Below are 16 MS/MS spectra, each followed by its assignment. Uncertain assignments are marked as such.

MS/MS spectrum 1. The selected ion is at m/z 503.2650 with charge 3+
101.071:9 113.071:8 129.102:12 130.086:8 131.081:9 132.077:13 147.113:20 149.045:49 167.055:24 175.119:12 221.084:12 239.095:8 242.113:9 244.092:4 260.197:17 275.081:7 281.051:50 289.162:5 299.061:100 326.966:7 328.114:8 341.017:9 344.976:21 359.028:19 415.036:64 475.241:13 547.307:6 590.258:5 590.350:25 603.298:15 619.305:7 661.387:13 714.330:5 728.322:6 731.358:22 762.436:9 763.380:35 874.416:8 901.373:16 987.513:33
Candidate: unassigned

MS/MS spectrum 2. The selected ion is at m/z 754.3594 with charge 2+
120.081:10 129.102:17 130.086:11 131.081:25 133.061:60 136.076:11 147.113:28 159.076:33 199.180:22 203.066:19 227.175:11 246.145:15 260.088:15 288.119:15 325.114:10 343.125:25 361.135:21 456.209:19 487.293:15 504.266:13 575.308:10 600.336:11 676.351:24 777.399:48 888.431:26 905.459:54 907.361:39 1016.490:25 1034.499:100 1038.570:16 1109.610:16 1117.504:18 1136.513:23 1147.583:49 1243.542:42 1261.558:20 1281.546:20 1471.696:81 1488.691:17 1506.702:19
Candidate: ILNDEM(ox)QC(cam)DIIK
Match confidence: uncertain
Competing matches: LSSGEESSAIEAAEK (outside chance)
Matched peaks (best match): 129.10: y1-H2O, 130.09: y1-NH3, 147.11: y1, 199.18: a2, 227.18: b2, 1281.55: y10

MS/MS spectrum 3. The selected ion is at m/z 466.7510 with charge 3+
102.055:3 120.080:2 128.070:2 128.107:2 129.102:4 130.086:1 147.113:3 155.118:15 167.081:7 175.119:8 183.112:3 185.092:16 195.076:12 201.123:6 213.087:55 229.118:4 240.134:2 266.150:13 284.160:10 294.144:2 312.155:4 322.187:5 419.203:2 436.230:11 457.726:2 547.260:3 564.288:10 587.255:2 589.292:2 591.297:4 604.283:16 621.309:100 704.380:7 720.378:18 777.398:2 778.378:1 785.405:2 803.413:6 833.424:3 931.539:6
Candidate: unknown

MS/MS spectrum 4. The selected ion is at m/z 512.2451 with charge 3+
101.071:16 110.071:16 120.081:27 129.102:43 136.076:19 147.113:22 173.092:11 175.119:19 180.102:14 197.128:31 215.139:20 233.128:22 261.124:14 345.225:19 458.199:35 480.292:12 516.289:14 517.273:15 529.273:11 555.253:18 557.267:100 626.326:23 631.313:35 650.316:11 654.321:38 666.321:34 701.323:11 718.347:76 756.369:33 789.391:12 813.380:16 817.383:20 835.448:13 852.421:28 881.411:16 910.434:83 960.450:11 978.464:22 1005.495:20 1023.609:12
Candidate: unassigned

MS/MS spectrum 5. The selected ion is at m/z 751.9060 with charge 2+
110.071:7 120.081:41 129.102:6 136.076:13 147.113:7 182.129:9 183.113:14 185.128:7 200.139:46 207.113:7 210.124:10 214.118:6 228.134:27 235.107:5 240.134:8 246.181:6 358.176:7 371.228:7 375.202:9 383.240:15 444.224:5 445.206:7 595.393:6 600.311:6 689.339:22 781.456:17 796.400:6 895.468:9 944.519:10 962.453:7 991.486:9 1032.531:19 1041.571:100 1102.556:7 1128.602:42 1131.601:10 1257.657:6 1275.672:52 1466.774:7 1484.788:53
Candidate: QVFSPYGELVHVK
Match confidence: secure
Competing matches: none in contention
Mods: none
Matched peaks: 110.07: Imm-H, 120.08: Imm-F, 129.10: y1-H2O, 136.08: Imm-Y, 147.11: y1, 200.14: a2, 207.11: internal FS-CO, 210.12: b2-H2O, 228.13: b2, 235.11: internal FS, 246.18: y2, 358.18: b3-NH3, 375.20: b3, 383.24: y3, 444.22: b4-H2O, 445.21: b4-NH3, 595.39: y5, 781.46: y7, 944.52: y8, 1041.57: y9, 1102.56: b10-H2O, 1128.60: y10, 1257.66: y11-H2O, 1275.67: y11

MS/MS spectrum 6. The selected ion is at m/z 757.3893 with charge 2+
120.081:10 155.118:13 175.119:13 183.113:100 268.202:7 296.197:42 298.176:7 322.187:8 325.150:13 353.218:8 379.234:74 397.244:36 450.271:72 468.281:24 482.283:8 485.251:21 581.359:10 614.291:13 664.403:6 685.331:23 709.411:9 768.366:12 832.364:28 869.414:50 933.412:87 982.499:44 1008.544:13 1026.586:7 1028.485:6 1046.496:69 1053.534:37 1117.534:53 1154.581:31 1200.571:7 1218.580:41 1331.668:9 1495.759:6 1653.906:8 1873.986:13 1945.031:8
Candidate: not identified

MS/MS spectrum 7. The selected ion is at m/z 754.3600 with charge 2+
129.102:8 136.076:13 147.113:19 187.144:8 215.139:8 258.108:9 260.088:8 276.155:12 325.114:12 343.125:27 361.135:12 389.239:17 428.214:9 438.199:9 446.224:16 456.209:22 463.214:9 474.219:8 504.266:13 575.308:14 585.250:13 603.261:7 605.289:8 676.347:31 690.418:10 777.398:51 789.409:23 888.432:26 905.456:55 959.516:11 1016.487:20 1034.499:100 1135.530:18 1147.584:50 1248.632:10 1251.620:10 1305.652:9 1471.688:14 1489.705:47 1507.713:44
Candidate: LSSGEESSAIEAAEK
Match confidence: probable
Competing matches: none in contention
Mods: none
Matched peaks: 129.10: y1-H2O, 147.11: y1, 276.16: y2, 361.14: internal SSGE, 446.22: a5, 456.21: b5-H2O, 474.22: b5, 585.25: b6-H2O, 603.26: b6, 888.43: y9-NH3, 905.46: y9, 1016.49: y10-H2O, 1034.50: y10, 1507.71: precursor

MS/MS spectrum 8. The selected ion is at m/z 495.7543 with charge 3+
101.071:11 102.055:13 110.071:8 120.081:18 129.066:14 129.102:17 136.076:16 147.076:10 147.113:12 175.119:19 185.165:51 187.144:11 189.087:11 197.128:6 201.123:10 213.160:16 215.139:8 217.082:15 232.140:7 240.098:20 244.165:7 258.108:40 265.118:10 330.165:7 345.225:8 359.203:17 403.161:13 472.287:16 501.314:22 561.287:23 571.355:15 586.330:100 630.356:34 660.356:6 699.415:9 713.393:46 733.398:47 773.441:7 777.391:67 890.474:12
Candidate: unidentified

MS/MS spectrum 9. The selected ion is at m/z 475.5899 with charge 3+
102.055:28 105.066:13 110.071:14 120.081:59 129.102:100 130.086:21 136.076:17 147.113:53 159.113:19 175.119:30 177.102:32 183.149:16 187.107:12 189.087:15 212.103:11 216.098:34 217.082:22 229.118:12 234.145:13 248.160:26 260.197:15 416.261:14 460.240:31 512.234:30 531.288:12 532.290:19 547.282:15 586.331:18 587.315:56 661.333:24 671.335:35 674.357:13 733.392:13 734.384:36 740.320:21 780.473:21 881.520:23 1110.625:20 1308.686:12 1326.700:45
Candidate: not identified

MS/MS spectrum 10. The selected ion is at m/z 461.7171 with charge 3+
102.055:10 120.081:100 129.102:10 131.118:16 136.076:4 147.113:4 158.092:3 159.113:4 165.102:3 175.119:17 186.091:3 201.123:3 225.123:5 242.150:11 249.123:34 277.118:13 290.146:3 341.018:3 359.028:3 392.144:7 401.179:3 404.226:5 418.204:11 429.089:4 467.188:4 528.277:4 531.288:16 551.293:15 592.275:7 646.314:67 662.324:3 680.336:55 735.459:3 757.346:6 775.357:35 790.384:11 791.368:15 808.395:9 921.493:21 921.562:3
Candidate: unknown

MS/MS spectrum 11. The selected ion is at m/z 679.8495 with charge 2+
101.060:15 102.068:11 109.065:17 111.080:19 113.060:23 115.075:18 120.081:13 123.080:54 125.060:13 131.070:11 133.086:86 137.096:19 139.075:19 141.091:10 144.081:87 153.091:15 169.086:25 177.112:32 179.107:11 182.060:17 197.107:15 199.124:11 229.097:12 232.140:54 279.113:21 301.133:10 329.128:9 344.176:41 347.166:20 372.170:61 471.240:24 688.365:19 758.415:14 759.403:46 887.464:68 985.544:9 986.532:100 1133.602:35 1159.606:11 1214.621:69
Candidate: unidentified

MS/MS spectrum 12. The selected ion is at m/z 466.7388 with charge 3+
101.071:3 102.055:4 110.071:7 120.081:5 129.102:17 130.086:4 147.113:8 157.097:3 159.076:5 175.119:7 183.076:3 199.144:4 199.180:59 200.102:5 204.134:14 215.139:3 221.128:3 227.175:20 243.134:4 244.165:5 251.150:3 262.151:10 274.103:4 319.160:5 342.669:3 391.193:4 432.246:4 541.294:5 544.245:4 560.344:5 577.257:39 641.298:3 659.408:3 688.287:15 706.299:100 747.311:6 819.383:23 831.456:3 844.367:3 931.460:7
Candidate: no reliable match

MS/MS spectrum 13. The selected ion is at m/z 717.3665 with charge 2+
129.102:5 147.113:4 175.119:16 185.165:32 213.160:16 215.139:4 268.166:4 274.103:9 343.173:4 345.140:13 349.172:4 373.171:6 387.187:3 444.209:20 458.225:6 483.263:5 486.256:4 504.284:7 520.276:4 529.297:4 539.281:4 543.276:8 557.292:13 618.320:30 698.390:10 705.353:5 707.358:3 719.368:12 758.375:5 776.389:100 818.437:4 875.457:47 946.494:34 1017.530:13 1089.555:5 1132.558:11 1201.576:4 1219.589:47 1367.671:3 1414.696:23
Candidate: ELGSTQISAASAGNK
Match confidence: probable
Competing matches: none in contention
Mods: none
Matched peaks: 129.10: y1-H2O, 147.11: y1, 215.14: a2, 387.19: b4, 618.32: y7, 705.35: y8, 818.44: y9, 946.49: y10

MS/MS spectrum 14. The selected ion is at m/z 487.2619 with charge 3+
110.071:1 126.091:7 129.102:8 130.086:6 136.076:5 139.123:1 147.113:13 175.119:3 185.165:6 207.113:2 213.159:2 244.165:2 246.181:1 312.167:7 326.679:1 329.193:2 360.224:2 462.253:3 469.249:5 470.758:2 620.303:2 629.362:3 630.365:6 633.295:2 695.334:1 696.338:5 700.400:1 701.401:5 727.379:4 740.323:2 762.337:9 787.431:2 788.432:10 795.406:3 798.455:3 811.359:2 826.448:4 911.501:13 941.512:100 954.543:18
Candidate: no reliable match

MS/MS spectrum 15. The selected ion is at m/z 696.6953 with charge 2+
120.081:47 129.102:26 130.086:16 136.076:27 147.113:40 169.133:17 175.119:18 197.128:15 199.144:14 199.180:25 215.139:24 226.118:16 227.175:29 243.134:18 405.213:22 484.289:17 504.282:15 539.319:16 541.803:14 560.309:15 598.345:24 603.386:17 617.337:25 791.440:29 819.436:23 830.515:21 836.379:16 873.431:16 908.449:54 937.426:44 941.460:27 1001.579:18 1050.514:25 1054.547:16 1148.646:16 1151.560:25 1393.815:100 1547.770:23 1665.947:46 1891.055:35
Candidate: none found

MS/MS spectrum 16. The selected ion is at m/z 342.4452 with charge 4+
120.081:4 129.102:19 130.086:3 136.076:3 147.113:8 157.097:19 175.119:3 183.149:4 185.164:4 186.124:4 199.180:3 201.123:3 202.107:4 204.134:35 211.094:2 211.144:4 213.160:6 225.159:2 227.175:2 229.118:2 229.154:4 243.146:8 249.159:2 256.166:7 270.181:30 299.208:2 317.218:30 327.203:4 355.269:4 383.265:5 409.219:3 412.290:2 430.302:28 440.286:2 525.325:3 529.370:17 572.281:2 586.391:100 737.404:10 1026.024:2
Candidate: unassigned

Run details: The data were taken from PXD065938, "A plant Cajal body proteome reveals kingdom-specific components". Organism of origin: Nicotiana benthamiana. Protease: trypsin. Processing: isotope clusters collapsed and converted to charge 1; other peaks left as measured.